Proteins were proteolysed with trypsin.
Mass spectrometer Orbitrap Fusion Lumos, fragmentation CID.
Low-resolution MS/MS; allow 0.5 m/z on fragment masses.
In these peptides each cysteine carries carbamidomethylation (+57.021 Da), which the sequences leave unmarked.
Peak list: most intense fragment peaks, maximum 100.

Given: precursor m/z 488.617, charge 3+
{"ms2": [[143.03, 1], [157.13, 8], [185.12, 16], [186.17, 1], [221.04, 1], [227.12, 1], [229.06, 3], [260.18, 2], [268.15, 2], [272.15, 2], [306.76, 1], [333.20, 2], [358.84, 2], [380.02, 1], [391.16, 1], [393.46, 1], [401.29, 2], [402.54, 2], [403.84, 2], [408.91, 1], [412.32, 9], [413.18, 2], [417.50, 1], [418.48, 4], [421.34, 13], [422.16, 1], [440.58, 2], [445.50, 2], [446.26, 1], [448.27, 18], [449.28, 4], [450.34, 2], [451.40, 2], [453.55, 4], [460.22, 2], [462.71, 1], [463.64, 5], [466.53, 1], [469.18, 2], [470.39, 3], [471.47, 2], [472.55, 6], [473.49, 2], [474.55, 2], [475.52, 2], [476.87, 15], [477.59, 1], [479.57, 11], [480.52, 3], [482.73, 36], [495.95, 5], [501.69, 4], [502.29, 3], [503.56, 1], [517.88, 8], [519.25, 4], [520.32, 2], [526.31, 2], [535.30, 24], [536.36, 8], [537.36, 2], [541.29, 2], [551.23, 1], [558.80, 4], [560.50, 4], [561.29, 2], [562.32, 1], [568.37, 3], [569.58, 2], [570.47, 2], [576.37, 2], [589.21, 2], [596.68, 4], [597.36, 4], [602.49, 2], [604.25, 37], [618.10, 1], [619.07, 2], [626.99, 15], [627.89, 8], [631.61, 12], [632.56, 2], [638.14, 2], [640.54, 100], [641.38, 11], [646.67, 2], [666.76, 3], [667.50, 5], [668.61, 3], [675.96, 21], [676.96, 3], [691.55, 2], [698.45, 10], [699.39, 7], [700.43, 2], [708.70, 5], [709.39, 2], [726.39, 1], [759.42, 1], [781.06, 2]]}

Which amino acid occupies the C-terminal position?
R, that is, arginine.

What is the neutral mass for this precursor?
1462.829 Da. Working: subtract the proton mass 1.00728 from the m/z, then multiply by 3.

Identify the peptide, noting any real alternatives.
IASGTPLVIAAHGTR (0.99)

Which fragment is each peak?
640.54 y13(2+), 482.73 prec-H2O(3+), 675.96 y14(2+), 185.12 b2, 631.61 y13-H2O(2+), 412.32 b5-H2O, 517.88 y10(2+), 470.39 y4, 568.37 y11(2+), 272.15 b3, 413.18 b5-H2O isotope

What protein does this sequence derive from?
precorrin-2 dehydrogenase (H641_08812, U1GAG4), residues 6 to 20; it is shared, with other genes numbering 1.

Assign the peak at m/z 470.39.
You are looking at y4 at m/z 470.39, which corresponds to the last 4 residues (HGTR), charge 1+.